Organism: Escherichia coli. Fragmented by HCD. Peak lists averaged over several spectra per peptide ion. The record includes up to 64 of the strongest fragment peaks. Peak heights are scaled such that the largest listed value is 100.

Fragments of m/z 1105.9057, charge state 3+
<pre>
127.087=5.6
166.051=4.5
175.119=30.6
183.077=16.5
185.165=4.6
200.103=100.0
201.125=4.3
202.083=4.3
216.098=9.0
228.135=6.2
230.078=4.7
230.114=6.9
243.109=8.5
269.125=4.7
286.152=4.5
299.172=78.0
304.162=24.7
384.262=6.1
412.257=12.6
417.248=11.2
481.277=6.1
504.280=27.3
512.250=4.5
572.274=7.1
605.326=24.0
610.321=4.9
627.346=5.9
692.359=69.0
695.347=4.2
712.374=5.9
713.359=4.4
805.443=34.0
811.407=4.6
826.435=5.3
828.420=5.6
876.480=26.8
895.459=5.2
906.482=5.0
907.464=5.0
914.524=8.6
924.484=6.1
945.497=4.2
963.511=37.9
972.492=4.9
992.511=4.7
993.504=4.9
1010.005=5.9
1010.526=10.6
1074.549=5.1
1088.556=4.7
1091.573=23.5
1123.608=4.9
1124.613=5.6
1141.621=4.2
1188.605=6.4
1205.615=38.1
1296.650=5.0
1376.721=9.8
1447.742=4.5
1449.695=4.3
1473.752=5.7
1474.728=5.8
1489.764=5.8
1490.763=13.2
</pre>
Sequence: AQVIN[Deamidated]TNSLSLITQN[Deamidated]NINK[Acetyl]NQSALSTSIER - confident, 99%
Matched intensity: 76%; Order not fixed by the main ion series: A1-Q2, N5-I17, N18-K19
What each peak is:
175.119  y1
183.077  b2-NH3
200.103  b2
201.125  internal SL
202.083  internal NS
216.098  internal TN
228.135  internal QV
230.078  internal N[Deamidated]N
230.114  internal TQ
243.109  internal NQ
286.152  y2-H2O
299.172  b3
304.162  y2
384.262  a4
412.257  b4
417.248  y3
504.280  y4
605.326  y5
610.321  b6-H2O
692.359  y6
805.443  y7
876.480  y8
907.464  y16-H2O 2+
924.484  b9-H2O
945.497  y9-H2O
963.511  y9
1074.549  y10-NH3
1091.573  y10
1205.615  y11
1489.764  y13